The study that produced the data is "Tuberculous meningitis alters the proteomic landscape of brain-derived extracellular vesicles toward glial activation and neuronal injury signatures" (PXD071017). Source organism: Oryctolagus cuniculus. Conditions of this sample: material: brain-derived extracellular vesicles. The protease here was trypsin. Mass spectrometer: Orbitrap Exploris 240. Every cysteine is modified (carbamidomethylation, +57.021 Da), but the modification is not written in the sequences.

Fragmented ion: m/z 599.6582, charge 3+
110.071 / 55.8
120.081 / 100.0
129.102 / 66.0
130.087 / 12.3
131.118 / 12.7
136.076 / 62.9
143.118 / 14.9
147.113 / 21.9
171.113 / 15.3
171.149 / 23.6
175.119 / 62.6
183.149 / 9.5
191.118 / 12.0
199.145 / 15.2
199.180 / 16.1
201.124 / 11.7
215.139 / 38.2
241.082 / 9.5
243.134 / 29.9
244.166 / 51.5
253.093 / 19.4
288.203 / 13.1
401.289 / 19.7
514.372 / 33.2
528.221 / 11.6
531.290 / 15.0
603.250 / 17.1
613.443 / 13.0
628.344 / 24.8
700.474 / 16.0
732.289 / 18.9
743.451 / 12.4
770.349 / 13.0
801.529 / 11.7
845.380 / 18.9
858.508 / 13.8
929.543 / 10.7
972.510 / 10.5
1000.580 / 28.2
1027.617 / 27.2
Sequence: LEFQHDPETSVLILR
Probability correct: 0.99
Modifications: none
Molecular formula: C81H129N21O25
Calculated mass: 1795.9468 Da
Mass error: +3.3 ppm
Bond coverage: 9 of 14
Interpreted peaks: 120.081 -> imm(F), 175.119 -> y1, 110.071 -> imm(H), 215.139 -> a2, 514.372 -> y4, 243.134 -> b2, 1027.617 -> y9, 401.289 -> y3, 253.093 -> internal-HD, 700.474 -> y6, 288.203 -> y2, 770.349 -> b6, 613.443 -> y5, 801.529 -> y7, 528.221 -> internal-FQHD